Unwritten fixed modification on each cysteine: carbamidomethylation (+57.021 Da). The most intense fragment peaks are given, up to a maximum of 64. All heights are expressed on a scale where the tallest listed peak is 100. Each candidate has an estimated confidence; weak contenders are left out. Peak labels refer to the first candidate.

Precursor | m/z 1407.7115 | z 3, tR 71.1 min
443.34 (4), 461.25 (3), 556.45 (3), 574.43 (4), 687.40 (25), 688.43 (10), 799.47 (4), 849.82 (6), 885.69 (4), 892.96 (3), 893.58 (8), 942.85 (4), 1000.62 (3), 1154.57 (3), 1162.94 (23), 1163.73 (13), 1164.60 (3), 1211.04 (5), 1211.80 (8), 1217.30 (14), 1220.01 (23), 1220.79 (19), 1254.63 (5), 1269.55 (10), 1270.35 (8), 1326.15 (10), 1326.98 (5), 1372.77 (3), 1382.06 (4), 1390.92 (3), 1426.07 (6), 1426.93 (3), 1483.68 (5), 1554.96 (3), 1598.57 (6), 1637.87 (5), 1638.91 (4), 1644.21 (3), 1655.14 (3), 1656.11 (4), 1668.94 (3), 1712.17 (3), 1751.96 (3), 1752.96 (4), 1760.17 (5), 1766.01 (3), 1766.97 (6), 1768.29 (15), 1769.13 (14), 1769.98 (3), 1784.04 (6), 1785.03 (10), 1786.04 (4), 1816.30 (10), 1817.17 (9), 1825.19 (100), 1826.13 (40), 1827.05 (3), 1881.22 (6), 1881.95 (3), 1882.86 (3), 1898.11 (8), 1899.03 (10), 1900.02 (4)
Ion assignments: {"687.40": "y6", "885.69": "y8", "1000.62": "y9", "1785.03": "y16", "1162.94": "y21^2", "1220.01": "y22^2", "1269.55": "y23^2", "1326.15": "y24^2", "1655.14": "y30^2", "1712.17": "y31^2", "461.25": "b4", "574.43": "b5", "799.47": "b7", "1372.77": "b12", "1784.04": "b16", "1898.11": "b17", "1668.94": "b30^2", "1768.29": "b32^2", "556.45": "b5-18", "1766.01": "b16-18", "1816.30": "b33^2 or y33-17^2", "688.43": "y6 isotope", "1786.04": "y16 isotope", "1899.03": "b17 isotope"}
Shortlist: {"LLSFLPQNNTEDAQIVNPNNDVSPDESLRDVVPLDTNK": "90%"}
Formula: C181H290N50O66; Precursor error: +6.0 ppm; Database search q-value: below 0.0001; Neutral mass: 4220.113 Da

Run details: Sample from Cutibacterium granulosum DSM 20700. Digestion: trypsin. Fragmentation: CID; instrument: Orbitrap Fusion Lumos. Low-resolution MS/MS; allow 0.5 m/z on fragment masses.